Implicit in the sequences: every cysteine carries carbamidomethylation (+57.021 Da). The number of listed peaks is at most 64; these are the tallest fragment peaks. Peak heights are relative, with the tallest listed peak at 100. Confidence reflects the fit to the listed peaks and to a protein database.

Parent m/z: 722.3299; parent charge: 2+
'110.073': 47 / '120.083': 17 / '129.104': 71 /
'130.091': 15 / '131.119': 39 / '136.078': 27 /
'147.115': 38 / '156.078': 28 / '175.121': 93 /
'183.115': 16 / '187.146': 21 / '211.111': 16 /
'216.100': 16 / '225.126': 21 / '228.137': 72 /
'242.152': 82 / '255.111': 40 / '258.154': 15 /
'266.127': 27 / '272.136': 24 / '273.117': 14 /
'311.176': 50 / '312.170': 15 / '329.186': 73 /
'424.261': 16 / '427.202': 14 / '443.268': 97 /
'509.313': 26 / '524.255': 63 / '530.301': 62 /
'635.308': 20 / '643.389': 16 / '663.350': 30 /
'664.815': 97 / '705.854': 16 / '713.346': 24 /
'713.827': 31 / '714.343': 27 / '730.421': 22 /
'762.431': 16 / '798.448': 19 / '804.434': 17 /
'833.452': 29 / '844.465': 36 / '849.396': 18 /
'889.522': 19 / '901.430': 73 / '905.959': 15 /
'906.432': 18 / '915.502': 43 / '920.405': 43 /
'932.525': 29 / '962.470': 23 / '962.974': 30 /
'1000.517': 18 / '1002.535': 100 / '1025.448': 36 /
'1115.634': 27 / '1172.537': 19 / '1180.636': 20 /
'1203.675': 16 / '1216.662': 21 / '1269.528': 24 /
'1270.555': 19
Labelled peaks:
| m/z | ion |
|---|---|
| 175.121 | y1 +R |
| 524.255 | y4 +AYD |
| 1025.448 | y9 |
| 664.815 | y11^2+ +RF |
| 272.136 | b2 +DR |
| 920.405 | b8 |
| 1269.528 | b11 +AYD |
| 255.111 | b2-NH3 |
| 120.083 | immonium F |
| 136.078 | immonium Y |
Best candidate: DRFPAMSDAYDR
Estimated confidence: 0.80
Precursor neutral mass: 1442.645 Da

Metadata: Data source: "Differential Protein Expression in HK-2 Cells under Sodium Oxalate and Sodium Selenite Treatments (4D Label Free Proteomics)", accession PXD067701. Biological source: Homo sapiens. Sample details: strain: HK-2; material: cells; treatment: sodium oxalate. Digestion protease: trypsin. Instrument and fragmentation method: Q Exactive, HCD.